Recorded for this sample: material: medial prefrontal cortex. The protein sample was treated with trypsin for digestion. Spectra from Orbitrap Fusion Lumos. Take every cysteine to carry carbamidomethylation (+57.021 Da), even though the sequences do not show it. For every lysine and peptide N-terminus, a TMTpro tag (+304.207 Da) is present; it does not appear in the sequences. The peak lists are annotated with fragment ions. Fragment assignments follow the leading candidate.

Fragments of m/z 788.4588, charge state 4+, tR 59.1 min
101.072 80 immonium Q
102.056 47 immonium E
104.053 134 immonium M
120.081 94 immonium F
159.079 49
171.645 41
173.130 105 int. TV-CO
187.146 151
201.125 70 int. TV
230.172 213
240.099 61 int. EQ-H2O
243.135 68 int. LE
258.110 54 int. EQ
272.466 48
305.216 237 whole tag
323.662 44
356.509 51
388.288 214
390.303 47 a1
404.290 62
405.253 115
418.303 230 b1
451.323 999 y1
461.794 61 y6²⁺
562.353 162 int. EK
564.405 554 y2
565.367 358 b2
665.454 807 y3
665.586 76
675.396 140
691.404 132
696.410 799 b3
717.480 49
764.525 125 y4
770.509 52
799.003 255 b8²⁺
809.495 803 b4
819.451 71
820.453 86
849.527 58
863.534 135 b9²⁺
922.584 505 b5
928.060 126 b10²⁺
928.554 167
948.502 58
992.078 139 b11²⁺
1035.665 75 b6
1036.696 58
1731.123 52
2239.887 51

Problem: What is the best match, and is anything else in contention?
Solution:
1. LFMLLLEKEEQMDGTVTLK (confident, 99%)

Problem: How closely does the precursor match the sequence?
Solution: The theoretical value, m/z 788.4548, yields a relative error of +5.1 ppm.

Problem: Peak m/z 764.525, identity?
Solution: The ion y4 gives the peak at m/z 764.525; it corresponds to the last 4 residues (VTLK), charge 1+.

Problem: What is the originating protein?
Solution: DNA damage-binding protein 1 (Ddb1, Q3U1J4), residues 280 to 298.